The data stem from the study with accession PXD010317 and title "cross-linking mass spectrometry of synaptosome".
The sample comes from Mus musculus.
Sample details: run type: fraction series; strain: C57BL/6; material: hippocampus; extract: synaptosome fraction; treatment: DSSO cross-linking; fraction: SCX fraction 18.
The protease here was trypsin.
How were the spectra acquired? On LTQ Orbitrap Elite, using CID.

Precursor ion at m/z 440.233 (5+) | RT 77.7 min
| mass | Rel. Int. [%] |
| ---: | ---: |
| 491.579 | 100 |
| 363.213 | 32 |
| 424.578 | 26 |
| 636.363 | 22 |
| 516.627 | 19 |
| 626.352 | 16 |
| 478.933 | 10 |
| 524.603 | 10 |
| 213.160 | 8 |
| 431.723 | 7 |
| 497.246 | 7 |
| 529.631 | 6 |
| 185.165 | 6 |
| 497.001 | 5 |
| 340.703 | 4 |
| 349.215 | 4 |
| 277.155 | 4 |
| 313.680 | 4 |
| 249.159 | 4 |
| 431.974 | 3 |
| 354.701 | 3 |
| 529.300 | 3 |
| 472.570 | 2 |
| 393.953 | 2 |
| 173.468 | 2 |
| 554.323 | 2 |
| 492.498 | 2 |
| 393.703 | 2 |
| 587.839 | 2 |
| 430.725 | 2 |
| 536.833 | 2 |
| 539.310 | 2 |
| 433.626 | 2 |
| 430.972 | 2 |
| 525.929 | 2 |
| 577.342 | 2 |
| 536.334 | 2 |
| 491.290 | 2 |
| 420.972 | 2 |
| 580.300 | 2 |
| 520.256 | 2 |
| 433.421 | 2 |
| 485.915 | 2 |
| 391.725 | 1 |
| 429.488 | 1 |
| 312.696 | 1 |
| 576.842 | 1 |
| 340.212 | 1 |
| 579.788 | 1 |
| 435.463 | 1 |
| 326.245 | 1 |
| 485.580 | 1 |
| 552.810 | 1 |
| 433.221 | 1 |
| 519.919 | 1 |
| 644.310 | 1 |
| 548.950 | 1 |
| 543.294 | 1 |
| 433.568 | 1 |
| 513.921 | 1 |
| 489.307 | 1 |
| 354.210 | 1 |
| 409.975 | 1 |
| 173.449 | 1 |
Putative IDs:
1) VIAVNEVGSSHPSLPSERYR (0.60)
2) another sequence or form (0.40)
Assigned peaks:
ion	m/z
y12 3+	472.570
y13 3+	491.579
y14 3+	524.603
b2	213.160
b6	626.352
a2	185.165